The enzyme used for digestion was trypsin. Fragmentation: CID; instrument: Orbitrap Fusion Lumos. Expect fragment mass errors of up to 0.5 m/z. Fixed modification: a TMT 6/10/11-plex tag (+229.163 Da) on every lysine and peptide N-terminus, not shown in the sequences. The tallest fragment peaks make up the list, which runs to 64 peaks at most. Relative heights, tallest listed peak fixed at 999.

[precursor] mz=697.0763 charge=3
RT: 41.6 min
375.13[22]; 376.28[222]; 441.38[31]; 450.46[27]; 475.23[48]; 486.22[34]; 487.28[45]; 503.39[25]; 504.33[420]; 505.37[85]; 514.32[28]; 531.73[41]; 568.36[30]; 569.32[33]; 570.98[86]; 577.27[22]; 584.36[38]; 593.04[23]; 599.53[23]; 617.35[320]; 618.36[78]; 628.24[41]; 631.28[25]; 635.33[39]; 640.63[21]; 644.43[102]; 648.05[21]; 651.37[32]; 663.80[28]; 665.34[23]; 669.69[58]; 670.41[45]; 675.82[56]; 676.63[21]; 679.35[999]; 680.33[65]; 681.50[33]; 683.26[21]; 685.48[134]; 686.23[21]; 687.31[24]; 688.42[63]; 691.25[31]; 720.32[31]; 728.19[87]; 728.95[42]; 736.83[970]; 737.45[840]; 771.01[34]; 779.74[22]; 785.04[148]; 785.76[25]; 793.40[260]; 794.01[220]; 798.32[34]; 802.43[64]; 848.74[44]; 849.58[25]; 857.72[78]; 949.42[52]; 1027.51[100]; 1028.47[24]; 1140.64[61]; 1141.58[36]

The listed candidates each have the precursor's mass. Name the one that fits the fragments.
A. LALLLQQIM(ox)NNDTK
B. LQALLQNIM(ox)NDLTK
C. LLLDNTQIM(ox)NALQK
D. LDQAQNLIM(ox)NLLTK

Candidate C, LLLDNTQIM(ox)NALQK.

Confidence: 0.99
Peak identities: y1 = 376.28; y2-NH3 = 487.28; y2 = 504.33; y2 13C = 505.37; y7^2+ = 531.73; b3 = 569.32; b8^2+ = 570.98; y3 = 617.35; y3 13C = 618.36; b9^2+ = 644.43; y4-H2O = 670.41; y4 = 688.42; b11-H2O^2+ = 728.19; b11^2+ = 736.83; b12^2+ = 793.40; y5 = 802.43; y6 = 949.42; b7 = 1027.51; b7 13C = 1028.47; b8 = 1140.64; b8 13C = 1141.58